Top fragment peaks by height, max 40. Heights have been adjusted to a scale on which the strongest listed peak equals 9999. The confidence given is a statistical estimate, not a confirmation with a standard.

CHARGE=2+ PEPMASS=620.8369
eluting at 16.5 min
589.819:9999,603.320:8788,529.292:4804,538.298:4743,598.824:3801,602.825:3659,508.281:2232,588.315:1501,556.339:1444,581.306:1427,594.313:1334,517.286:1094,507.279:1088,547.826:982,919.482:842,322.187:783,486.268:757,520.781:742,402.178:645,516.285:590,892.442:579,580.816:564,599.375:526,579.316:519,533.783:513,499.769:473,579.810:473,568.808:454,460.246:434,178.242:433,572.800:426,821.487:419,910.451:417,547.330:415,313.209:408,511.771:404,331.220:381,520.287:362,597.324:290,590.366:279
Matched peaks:
313.209 → b2
322.187 → y2
460.246 → b7^2
529.292 → b8-H2O^2
533.783 → y8-H2O^2
538.298 → b8^2
910.451 → y7-H2O
919.482 → b7
First choice: RRTRFSDRF 90%
Backbone bonds with an ion: 3 of 8 | Protein: Dedicator of cytokinesis protein 8 (DOCK8, Q8NF50) | Observed mass: 1239.659 Da | Stretches of unproven order: T3-D7

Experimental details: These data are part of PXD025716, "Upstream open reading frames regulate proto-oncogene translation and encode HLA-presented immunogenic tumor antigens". This sample is of Homo sapiens origin. Immunopeptidome study searching for HLA class I ligands derived from upstream open reading frames (uORFs) in malignant and benign tissues to find tumor-associated antigens. This deposit holds only benign CD34-enriched hematopoietic progenitor cells from five donors, each measured in 3 to 5 technical replicate injections. Sample details: material: CD34-enriched hematopoietic progenitor cells from mobilized blood; clinical group: benign (no hematological malignancy); extract: HLA class I peptides (W6/32 immunoaffinity); method: nano-LC-MS/MS, Orbitrap Fusion Lumos, CID, positive. Prep note: protease digestion skipped. Method used for fragmentation: CID.